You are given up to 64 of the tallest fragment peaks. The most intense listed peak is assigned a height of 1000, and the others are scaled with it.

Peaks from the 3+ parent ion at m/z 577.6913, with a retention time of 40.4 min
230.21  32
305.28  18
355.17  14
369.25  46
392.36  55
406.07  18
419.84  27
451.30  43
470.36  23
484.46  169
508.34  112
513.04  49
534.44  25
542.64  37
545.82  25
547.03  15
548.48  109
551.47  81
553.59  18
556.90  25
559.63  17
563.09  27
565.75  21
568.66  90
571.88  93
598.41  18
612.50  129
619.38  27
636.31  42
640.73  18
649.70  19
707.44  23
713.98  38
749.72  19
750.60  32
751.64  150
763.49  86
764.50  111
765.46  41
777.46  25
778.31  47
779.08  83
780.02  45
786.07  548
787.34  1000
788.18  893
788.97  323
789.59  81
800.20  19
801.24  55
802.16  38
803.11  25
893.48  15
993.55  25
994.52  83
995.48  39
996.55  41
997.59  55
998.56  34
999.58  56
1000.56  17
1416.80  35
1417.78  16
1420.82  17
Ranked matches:
1. [+304.2071]-K[+304.2071]TEGAQGK[+304.2071] 0.90
PTMs: a TMTpro tag on the N-terminus, a TMTpro tag on K1 and a TMTpro tag on K8 | Molecular formula: C57[13C]21H134N14[15N]6O22 | Precursor mass error: +0.7 ppm | Share of listed intensity explained: 21% | Bonds covered: 7 of 7 | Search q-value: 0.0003 | Protein's organism: Homo sapiens | Neutral mass: 1730.052 Da | Residues the ladder does not order: none
Ions assigned: 369.25 b1^2+, 419.84 b2^2+, 451.30 y1, 484.46 b3^2+, 508.34 y2, 513.04 b4^2+, 548.48 b5^2+, 571.88 parent-H2O^3+, 612.50 b6^2+, 619.38 y3-NH3, 636.31 y3, 707.44 y4, 764.50 y5, 765.46 y5 13C, 893.48 y6, 994.52 y7, 995.48 y7 13C

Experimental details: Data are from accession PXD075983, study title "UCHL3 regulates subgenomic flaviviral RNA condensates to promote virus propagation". The sample comes from Homo sapiens. Experimental condition: strain: HEK293; material: streptavidin pulldown of cell lysate; extract: biotinylated proteins (BASU proximity labelling, streptavidin enrichment); mixed conditions: ZIKV sfRNA-BoxB or control RNA motif, Zika virus or mock infection. Proteins were digested with trypsin. Instrument and fragmentation method: Q Exactive HF, CID. Fragments were measured at unit resolution, so match them within 0.5 m/z.